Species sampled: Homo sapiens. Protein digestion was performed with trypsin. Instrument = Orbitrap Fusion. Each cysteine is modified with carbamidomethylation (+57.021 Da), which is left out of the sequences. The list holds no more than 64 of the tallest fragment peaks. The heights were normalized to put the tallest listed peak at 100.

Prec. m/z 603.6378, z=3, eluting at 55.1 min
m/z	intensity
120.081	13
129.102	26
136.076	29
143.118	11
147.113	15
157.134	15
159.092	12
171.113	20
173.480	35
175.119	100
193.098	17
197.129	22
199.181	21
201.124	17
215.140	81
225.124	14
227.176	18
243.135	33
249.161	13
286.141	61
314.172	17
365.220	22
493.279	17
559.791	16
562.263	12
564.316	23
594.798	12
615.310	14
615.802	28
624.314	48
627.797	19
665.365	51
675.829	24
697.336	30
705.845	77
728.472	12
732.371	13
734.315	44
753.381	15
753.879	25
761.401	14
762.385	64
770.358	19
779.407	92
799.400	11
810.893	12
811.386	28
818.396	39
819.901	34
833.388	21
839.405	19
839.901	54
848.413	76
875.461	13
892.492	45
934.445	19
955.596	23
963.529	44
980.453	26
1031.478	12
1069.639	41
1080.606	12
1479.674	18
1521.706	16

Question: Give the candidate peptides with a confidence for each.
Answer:
1. LGDLYEEEMRELRR	0.99

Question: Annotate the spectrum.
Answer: {"175.12": "y1", "559.79": "y8++", "624.31": "y9++", "705.85": "y10++", "762.39": "y11++", "819.90": "y12++", "848.41": "y13++", "171.11": "b2", "286.14": "b3", "615.31": "y9-H2O++", "615.80": "y9-NH3++", "697.34": "y10-NH3++", "753.38": "y11-H2O++", "753.88": "y11-NH3++", "810.89": "y12-H2O++", "811.39": "y12-NH3++", "839.41": "y13-H2O++", "839.90": "y13-NH3++", "143.12": "a2", "215.14": "int EL-CO", "225.12": "int EL-H2O", "243.14": "int EL", "136.08": "immonium Y"}

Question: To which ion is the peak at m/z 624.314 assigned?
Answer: m/z 624.314 is due to y9++, that is, the last 9 residues (EEEMRELRR), charge 2+.

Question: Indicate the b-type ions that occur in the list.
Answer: b2 and b3.